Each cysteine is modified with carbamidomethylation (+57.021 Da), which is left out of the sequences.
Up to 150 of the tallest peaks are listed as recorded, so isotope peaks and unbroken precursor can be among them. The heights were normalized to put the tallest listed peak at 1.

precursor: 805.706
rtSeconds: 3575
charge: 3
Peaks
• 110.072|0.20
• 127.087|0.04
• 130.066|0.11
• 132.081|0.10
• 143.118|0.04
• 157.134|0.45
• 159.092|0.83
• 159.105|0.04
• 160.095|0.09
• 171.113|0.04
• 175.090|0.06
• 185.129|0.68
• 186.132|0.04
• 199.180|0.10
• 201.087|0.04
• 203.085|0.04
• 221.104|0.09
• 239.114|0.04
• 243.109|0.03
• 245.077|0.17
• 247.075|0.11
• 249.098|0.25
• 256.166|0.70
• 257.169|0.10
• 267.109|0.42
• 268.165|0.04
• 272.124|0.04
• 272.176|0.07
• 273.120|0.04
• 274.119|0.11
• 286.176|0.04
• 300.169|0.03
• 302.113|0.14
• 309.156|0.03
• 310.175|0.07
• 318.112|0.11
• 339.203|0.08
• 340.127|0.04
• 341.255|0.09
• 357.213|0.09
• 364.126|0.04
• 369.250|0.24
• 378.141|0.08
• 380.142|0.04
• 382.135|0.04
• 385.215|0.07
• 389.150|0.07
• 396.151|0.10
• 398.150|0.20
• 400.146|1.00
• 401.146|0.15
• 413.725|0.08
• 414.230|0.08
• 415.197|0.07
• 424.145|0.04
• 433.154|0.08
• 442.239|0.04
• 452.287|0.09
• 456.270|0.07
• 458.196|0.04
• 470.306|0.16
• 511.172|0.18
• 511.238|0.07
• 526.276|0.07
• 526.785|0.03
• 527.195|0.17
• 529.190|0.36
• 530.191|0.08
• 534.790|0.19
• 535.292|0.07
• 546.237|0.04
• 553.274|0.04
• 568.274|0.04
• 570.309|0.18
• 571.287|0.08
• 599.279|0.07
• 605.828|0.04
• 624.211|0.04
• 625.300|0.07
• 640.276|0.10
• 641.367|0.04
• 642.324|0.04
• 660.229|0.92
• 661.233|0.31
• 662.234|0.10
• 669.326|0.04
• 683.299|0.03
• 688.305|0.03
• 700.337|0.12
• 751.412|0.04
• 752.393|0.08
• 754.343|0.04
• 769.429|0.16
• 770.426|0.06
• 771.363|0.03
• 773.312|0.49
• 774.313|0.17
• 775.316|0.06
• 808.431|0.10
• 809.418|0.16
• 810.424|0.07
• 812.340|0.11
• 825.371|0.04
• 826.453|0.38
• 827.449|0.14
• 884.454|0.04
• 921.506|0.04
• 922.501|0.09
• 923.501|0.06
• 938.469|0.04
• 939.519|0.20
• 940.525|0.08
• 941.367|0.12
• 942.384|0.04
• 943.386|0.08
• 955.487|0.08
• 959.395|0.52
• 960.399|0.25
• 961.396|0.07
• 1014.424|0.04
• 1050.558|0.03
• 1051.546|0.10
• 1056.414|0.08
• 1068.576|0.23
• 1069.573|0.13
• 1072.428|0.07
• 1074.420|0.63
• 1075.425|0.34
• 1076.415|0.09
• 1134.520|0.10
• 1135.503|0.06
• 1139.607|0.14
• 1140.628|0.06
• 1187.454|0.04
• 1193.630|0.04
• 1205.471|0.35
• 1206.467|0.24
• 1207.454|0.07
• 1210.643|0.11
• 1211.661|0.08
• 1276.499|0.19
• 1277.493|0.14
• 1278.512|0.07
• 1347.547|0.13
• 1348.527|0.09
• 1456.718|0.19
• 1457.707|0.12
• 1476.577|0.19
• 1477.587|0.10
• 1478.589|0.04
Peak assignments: 400.15 y3, 660.23 y5, 159.09 imm. W, 256.17 b3, 185.13 b2, 1074.42 y8, 959.40 y7, 773.31 y6, 157.13 a2, 267.11 EH internal, 826.45 b9, 529.19 y4, 1205.47 y9, 1075.43 y8 isotope, 661.23 y5 isotope, 960.40 y7 isotope, 249.10 EH-H2O internal, 1206.47 y9 isotope, 369.25 b4, 1068.58 b11, 939.52 b10, 398.15 MEH internal, 110.07 imm. H, 1276.50 y10, 1456.72 b15, 1476.58 y12, 511.17 y4-H2O, 774.31 y6 isotope, 245.08 y2-H2O, 527.20 MEHE internal, 809.42 b9-NH3, 769.43 b8, 401.15 y3 isotope, 827.45 b9 isotope, 1277.49 y10 isotope, 302.11 DW internal, 1139.61 b12, 1069.57 b11 isotope, 1347.55 y11, 1210.64 b13, 247.08 MD internal, 274.12 DW-CO internal, 318.11 AMD internal, 1477.59 y12 isotope, 396.15 EHE internal, 808.43 b9-H2O, 662.23 y5 2nd isotope, 1051.55 b11-NH3, 257.17 b3 isotope, 922.50 b10-NH3, 452.29 b5-H2O, 341.26 a4, 160.10 imm. W isotope, 378.14 EHE-H2O internal, 433.15 MDW internal, 752.39 b8-NH3, 530.19 y4 isotope, 940.53 b10 isotope, 1056.41 y8-H2O, 961.40 y7 2nd isotope, 511.24 LMEH internal, 389.15 AAMD internal, 810.42 b9-NH3 isotope, 415.20 DWL internal, 272.18 WL-CO internal, 923.50 b10-NH3 isotope, 175.09 AM-CO internal, 775.32 y6 2nd isotope, 770.43 b8 isotope, 186.13 b2 isotope, 143.12 GI-CO internal, 201.09 EA internal, 272.12 EAA internal, 286.18 ALT internal, 239.11 EH-CO internal, 641.37 b7, 380.14 MEH-H2O internal, 1187.45 y9-H2O, 921.51 b10-H2O, 171.11 GI internal, 203.09 AM internal, 751.41 b8-H2O, 546.24 MDWL internal, 268.17 ALT-H2O internal, 1193.63 b13-NH3, 382.14 y3-H2O, 1478.59 y12 2nd isotope, 273.12 TGN internal, 1050.56 b11-H2O, 300.17 WL internal, 243.11 NQ internal
Suggested sequence: ALALTGNQGIEAAMDWLMEHED (0.99)
PTMs: none | Theoretical neutral mass: 2414.0882 Da | Explained intensity: 79% | Source protein: UBX domain-containing protein 1 (UBXN1, Q04323) | Taxon: Homo sapiens | Neutral mass: 2414.096 Da

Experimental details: The sample was obtained from Homo sapiens. Fragmentation method: HCD.